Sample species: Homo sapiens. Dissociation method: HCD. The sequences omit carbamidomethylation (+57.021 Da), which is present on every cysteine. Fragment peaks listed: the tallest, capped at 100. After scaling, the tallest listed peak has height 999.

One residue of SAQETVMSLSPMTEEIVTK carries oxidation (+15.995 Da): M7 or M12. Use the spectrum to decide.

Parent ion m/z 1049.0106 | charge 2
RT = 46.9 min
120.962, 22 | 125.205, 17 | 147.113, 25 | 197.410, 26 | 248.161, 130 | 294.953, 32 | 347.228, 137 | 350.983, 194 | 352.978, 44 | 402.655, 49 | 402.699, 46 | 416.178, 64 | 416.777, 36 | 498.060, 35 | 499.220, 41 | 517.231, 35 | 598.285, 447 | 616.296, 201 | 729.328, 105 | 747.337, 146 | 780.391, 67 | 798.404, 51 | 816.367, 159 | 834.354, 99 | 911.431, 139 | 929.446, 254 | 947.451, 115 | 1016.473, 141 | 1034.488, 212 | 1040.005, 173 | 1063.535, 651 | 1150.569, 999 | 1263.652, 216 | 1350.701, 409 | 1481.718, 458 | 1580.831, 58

The site turns out to be M12: SAQETVMSLSPM[Oxidation]TEEIVTK. Evidence: y9 at 1063.535, y10 at 1150.569 and y12 at 1350.701. Fits M12. Does not fit M7.

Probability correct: 99%
Peak identities: y10 1150.569, y9 1063.535, y13 1481.718, b6-18 598.285, y12 1350.701, b9-18 929.446, y11 1263.652, b10 1034.488, b6 616.296, precursor-18^2 1040.005, b8-18 816.367, b7 747.337, b10-18 1016.473, y3 347.228, y2 248.161, b9 947.451, b7-18 729.328, b4 416.178, b5-18 499.220, b5 517.231, y1 147.113